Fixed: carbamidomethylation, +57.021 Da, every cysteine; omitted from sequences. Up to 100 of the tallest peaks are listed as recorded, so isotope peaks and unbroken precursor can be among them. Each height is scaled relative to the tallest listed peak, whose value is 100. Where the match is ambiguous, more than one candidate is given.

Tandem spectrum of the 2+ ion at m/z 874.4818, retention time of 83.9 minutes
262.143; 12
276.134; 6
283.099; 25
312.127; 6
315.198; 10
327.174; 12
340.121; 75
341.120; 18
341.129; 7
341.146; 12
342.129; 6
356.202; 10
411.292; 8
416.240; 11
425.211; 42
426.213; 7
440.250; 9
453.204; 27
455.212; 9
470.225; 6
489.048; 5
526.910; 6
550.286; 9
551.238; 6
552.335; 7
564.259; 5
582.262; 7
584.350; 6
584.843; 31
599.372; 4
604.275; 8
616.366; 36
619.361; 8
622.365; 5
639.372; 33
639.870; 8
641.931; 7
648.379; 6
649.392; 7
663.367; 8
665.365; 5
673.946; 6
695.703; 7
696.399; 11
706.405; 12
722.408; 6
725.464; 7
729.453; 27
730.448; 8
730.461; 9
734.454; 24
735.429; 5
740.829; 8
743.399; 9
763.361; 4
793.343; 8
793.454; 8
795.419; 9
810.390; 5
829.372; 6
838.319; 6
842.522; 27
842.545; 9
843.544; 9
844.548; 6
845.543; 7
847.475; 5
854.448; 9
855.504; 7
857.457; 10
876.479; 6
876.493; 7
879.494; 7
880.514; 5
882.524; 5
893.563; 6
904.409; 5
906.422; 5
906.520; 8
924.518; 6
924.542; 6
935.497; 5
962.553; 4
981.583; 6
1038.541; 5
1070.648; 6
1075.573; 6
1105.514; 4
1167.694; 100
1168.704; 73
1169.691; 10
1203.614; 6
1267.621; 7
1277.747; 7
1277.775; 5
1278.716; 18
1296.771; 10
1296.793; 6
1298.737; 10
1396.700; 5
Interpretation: GN(-nh3)AGGIQPDLLISLTAPK
Reliability: likely
Measured neutral mass: 1746.949 Da
Peaks accounted for: [(283.099, "b4"), (312.127, "a5"), (315.198, "y3"), (340.121, "b5"), (341.146, "int(QPD)"), (416.240, "y4"), (425.211, "a6"), (426.213, "a6 iso1"), (453.204, "b6"), (552.335, "int(PDLLI)"), (584.350, "y11²⁺"), (616.366, "y6"), (639.372, "y12-H2O²⁺"), (639.870, "y12-H2O²⁺ iso1"), (648.379, "y12²⁺"), (696.399, "y13-NH3²⁺"), (729.453, "y7"), (730.461, "y7 iso1"), (793.343, "b9"), (842.545, "y8"), (843.544, "y8 iso1"), (844.548, "y8 iso2"), (906.422, "b10"), (1070.648, "y10"), (1167.694, "y11"), (1168.704, "y11 iso1"), (1277.747, "y12-H2O"), (1278.716, "y12-NH3")]

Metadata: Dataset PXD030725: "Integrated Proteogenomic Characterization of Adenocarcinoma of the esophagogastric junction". Species: Homo sapiens. Experimental condition: material: esophagogastric junction tissue. Digestion protease: trypsin. MS instrument: autoflex.